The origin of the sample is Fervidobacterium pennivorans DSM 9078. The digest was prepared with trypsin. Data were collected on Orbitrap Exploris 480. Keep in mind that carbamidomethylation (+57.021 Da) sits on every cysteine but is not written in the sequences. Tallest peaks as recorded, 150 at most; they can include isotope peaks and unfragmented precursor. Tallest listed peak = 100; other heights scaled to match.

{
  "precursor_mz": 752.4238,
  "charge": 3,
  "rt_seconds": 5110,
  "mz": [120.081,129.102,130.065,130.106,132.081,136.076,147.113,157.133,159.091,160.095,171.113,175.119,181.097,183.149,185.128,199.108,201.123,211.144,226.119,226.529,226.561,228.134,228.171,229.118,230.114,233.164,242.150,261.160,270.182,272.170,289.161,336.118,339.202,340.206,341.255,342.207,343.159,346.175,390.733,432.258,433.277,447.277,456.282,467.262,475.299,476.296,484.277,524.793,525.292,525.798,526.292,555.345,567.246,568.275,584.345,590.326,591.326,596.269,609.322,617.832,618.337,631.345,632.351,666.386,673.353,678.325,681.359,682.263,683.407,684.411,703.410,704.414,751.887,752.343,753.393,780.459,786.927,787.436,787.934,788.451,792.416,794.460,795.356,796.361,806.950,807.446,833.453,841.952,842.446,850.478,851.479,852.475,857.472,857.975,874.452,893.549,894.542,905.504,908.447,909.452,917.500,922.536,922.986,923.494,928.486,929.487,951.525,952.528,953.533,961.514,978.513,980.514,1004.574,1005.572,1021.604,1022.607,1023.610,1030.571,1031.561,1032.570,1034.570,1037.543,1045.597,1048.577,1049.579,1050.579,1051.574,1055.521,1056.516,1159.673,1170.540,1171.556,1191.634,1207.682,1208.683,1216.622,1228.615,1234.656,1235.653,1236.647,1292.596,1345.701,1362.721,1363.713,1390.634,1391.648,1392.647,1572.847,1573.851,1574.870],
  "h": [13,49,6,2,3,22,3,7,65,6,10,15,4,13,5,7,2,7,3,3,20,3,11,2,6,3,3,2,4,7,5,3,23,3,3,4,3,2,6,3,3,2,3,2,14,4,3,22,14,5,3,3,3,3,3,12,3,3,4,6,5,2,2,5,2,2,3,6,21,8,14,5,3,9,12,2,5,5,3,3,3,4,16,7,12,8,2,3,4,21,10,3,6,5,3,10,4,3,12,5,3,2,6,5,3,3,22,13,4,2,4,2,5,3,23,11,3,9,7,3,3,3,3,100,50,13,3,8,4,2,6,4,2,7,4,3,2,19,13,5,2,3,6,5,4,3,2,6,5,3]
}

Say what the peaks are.
y1 = 175.119, y4 = 475.299, y5 = 590.326, y6 = 703.410, y7 = 850.478, y8 = 951.525, y9 = 1048.577, y9(2+) = 524.793, y10 = 1234.656, y10(2+) = 617.832, y11 = 1362.721, y13 = 1572.847, y13(2+) = 786.927, b2 = 228.171, b3 = 341.255, b4 = 456.282, b5 = 555.345, b6 = 683.407, b6(2+) = 342.207, b7 = 780.459, b7(2+) = 390.733, b8 = 893.549, b8(2+) = 447.277, b9 = 1021.604, b10 = 1207.682, y7-NH3 = 833.453, y8-H2O(2+) = 467.262, y9-H2O = 1030.571, y10-NH3(2+) = 609.322, y11-NH3 = 1345.701, y11-NH3(2+) = 673.353, y14-H2O(2+) = 841.952, y14-NH3(2+) = 842.446, b2-NH3 = 211.144, b6-NH3 = 666.386, b9-NH3 = 1004.574, b16-H2O(2+) = 917.500, internal PT-H2O = 181.097, internal PT = 199.108, internal ID-CO = 201.123, internal QP = 226.119, internal VQ = 228.134, internal ID = 229.118, internal FL-CO = 233.164, internal LQ = 242.150, internal FL = 261.160, internal QPL = 339.202, internal DVQ = 343.159, internal PTF = 346.175, immonium F = 120.081, immonium W = 159.091, immonium W M+1 = 160.095, internal QPL M+1 = 340.206, y9(2+) M+1 = 525.292, y9(2+) M+2 = 525.798, y5 M+1 = 591.326, y10(2+) M+1 = 618.337, b6 M+1 = 684.411, y6 M+1 = 704.414, y13(2+) M+1 = 787.436, y13(2+) M+2 = 787.934, y7 M+1 = 851.479, y7 M+2 = 852.475, y8 M+1 = 952.528, y8 M+2 = 953.533, b9-NH3 M+1 = 1005.572, b9 M+1 = 1022.607, b9 M+2 = 1023.610, y9 M+1 = 1049.579, y9 M+2 = 1050.579, y9 M+3 = 1051.574, b10 M+1 = 1208.683, y10 M+1 = 1235.653, y10 M+2 = 1236.647, y11 M+1 = 1363.713, y13 M+1 = 1573.851

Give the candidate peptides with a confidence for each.
VKIDVQPLQWPTFLDATKR
How sure: secure
Probably mixed in: IGYDFIIDYDNR (2+), giving b2 = 171.113, y2 = 289.161, b5 = 596.269, y7 = 908.447, y8 = 1055.521, y9 = 1170.540, y11 = 1390.634